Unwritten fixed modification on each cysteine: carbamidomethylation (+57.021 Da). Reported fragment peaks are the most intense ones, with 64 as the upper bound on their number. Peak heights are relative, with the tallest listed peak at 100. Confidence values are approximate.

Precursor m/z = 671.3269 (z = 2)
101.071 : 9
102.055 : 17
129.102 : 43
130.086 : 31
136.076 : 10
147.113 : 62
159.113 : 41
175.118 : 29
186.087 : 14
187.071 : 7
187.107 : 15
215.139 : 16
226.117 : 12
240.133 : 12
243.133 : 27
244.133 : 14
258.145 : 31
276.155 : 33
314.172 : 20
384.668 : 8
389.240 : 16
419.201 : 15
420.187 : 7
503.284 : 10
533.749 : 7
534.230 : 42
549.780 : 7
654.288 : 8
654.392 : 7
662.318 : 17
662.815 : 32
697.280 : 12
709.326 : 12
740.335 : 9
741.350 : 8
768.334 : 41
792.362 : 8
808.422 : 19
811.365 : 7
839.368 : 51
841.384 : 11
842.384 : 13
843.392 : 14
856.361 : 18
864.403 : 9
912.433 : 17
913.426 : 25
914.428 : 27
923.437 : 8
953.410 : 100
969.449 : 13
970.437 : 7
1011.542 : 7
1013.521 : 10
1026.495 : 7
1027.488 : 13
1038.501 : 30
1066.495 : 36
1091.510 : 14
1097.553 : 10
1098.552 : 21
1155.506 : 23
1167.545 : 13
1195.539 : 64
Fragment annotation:
147.11: y1 +K
276.16: y2 +E
389.24: y3 +L
503.28: y4 +N
808.42: y7 +YAA
923.44: y8 +D
419.20: b3 +RFD
534.23: b4 +D
768.33: b6 +YA
384.67: b6++
839.37: b7 +A
420.19: b7++
953.41: b8 +N
1066.50: b9 +L
533.75: b9++
1195.54: b10 +E
129.10: y1-H2O
130.09: y1-NH3
258.15: y2-H2O
740.34: a6
1038.50: a9
1167.55: a10
662.32: p-H2O++
662.82: p-NH3++
186.09: int(AN)
215.14: int(LE-CO)
243.13: int(LE)
102.06: immonium E
136.08: immonium Y
Candidate: RFDDYAANLEK (prob. 0.99)
Mods: none
Chemical formula: C59H88N16O20
Share of listed intensity explained: 62%
Residues the ladder does not order: R1-D3, Y5-A6

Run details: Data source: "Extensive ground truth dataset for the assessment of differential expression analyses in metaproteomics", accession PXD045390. Digestion was done with trypsin. Instrument: Orbitrap Exploris 480, HCD.